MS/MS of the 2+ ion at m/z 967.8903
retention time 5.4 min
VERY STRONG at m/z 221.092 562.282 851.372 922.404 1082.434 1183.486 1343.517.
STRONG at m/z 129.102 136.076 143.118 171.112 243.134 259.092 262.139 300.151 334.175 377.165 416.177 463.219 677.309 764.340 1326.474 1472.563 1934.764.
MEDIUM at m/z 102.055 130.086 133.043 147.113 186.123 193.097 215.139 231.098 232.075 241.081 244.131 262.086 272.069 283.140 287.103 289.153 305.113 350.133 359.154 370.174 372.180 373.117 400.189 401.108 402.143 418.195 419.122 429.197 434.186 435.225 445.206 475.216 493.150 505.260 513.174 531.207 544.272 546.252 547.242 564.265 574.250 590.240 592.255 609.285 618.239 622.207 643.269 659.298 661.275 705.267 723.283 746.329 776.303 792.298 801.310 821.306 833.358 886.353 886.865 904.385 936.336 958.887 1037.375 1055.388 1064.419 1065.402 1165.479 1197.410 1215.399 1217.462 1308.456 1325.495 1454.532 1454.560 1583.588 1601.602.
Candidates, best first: {"YGLEEC[+57.0215]TC[+57.0215]ASSDGKDDK": "99%"}
Calculated mass: 1933.7670 Da
Observed mass: 1933.766 Da
Stretches of unproven order: none
Fragment ions:
mz,ion
102.055,imm(E)
129.102,y1-H2O+
130.086,y1-NH3+
133.043,imm(C(cam))
136.076,imm(Y)
143.118,int(GL-CO)
147.113,y1+
171.112,int(GL)
186.123,int(GK)
193.097,a2+
215.139,int(LE-CO)
221.092,b2+
231.098,int(EE-CO)
232.075,int(C[+57.0215]A)
241.081,int(EE-H2O)
243.134,int(LE)
244.131,y2-H2O+
259.092,int(EE)
262.086,int(C[+57.0215]T)
262.139,y2+
334.175,b3+
359.154,y3-H2O+
377.165,y3+
401.108,int(EEC[+57.0215]-H2O)
416.177,int(DGKD)
419.122,int(EEC[+57.0215])
429.197,int(GLEE)
435.225,a4+
445.206,b4-H2O+
463.219,b4+
493.150,int(C[+57.0215]TC[+57.0215]A)
505.260,y4+
544.272,y5-H2O+
562.282,y5+
564.265,a5+
574.250,b5-H2O+
592.255,b5+
659.298,y6-H2O+
677.309,y6+
746.329,y7-H2O+
764.340,y7+
792.298,y14-H2O++
801.310,y14++
833.358,y8-H2O+
851.372,y8+
886.353,y16++
922.404,y9+
958.887,precursor-H2O++
1064.419,y10-H2O+
1082.434,y10+
1165.479,y11-H2O+
1183.486,y11+
1325.495,y12-H2O+
1343.517,y12+
1454.560,y13-H2O+
1472.563,y13+
1583.588,y14-H2O+
1601.602,y14+
1934.764,precursor+

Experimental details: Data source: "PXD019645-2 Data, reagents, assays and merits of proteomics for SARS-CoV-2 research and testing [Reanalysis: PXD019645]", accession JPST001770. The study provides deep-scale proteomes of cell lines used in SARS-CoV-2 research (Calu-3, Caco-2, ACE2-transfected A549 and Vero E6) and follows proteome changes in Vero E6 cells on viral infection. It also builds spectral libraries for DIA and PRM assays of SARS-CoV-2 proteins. The peptides result from digestion with trypsin. MS used: Orbitrap Fusion Lumos.